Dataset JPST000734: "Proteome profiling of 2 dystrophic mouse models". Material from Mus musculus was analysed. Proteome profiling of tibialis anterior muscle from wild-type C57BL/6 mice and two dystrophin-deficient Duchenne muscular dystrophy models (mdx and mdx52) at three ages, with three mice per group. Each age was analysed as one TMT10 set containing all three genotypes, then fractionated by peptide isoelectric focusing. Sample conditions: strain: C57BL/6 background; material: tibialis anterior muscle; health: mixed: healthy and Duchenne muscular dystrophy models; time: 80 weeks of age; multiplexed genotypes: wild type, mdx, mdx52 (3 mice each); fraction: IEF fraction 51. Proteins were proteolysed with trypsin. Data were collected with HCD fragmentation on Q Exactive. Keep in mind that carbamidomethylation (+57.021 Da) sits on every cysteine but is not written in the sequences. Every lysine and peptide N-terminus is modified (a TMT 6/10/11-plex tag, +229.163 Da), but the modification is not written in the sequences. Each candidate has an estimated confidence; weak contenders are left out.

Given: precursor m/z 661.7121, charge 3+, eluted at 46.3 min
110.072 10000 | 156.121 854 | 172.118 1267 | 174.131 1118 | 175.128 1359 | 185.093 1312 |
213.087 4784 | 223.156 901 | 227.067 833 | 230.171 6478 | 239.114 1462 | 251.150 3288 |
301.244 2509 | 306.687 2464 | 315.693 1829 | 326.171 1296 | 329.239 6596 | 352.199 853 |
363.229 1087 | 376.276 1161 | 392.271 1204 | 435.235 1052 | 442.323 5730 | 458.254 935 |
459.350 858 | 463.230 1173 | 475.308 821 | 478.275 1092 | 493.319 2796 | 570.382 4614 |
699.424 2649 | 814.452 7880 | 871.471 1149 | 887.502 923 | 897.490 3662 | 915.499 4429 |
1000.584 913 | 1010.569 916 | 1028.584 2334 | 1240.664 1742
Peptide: none found
Observed mass: 1982.114 Da